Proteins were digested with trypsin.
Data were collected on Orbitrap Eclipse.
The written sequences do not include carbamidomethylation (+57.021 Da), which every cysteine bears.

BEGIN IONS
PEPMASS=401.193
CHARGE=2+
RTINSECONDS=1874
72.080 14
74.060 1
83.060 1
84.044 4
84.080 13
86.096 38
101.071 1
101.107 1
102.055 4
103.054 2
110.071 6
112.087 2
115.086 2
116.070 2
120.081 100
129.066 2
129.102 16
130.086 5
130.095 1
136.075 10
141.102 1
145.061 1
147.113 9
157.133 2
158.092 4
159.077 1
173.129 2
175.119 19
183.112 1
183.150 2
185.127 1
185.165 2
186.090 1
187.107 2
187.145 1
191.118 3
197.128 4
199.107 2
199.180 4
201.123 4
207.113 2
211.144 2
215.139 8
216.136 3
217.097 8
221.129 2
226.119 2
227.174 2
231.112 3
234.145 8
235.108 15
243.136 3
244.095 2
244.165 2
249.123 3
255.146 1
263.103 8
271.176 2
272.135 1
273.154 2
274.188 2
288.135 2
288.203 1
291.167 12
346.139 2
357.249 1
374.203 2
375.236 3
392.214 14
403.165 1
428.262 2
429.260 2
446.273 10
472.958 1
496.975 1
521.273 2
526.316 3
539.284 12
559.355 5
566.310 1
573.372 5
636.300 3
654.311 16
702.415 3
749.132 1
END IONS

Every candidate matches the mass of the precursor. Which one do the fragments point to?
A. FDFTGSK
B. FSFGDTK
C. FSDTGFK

A fits best.

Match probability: 99%
Peaks accounted for:
| m/z | ion |
|---|---|
| 147.113 | y1+ +K |
| 234.145 | y2+ +S |
| 291.167 | y3+ +G |
| 392.214 | y4+ +T |
| 539.284 | y5+ +F |
| 654.311 | y6+ +D |
| 263.103 | b2+ +FD |
| 129.102 | y1-H2O+ |
| 130.086 | y1-NH3+ |
| 216.136 | y2-H2O+ |
| 273.154 | y3-H2O+ |
| 374.203 | y4-H2O+ |
| 521.273 | y5-H2O+ |
| 636.300 | y6-H2O+ |
| 235.108 | a2+ |
| 145.061 | int(GS) |
| 159.077 | int(TG) |
| 221.129 | int(FT-CO) |
| 231.112 | int(FT-H2O) |
| 249.123 | int(FT) |
| 74.060 | imm(T) |
| 84.080 | imm(K-NH3) |
| 101.107 | imm(K) |
| 120.081 | imm(F) |